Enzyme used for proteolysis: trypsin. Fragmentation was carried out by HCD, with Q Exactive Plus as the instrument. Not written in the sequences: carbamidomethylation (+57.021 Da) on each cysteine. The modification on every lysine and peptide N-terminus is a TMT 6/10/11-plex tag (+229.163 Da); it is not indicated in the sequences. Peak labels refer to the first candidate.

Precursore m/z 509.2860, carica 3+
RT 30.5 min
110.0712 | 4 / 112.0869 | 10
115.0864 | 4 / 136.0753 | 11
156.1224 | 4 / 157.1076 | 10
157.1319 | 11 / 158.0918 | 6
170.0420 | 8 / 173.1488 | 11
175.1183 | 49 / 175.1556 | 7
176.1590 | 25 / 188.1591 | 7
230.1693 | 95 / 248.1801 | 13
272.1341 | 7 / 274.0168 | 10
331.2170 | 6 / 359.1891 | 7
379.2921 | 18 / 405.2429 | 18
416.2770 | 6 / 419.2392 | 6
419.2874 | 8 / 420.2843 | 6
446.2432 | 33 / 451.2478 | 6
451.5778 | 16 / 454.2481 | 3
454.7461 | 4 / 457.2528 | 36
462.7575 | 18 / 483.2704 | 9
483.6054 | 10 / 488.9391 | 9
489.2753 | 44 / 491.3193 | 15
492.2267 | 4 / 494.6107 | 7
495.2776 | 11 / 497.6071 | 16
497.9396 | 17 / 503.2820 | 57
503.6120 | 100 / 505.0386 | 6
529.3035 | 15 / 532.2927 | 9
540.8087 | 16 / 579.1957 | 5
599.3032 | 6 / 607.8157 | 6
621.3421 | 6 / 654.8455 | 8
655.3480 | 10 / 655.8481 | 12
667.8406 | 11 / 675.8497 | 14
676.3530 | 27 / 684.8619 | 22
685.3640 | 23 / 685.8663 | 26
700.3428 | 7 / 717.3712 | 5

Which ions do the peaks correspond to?
175.1183 -> y1 +R; 405.2429 -> y4^2+ +KYN; 462.7575 -> y5^2+ +D; 540.8087 -> y6^2+ +R; 331.2170 -> b1 +T; 446.2432 -> b2 +D; 717.3712 -> b4 +RD; 359.1891 -> b4^2+; 157.1076 -> y1-H2O; 158.0918 -> y1-NH3; 272.1341 -> y2-NH3; 454.2481 -> y5-NH3^2+; 532.2927 -> y6-NH3^2+; 700.3428 -> b4-NH3; 529.3035 -> b5-NH3^2+; 503.2820 -> p-H2O^3+; 503.6120 -> p-NH3^3+; 112.0869 -> immonium R-NH3; 136.0753 -> immonium Y; 230.1693 -> tag ion; 454.7461 -> y5-NH3^2+ isotope

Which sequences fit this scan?
TDRDKYNR
Reliability: almost certain

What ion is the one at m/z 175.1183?
m/z 175.1183 corresponds to y1, i.e. the last residue (R), charge 1+.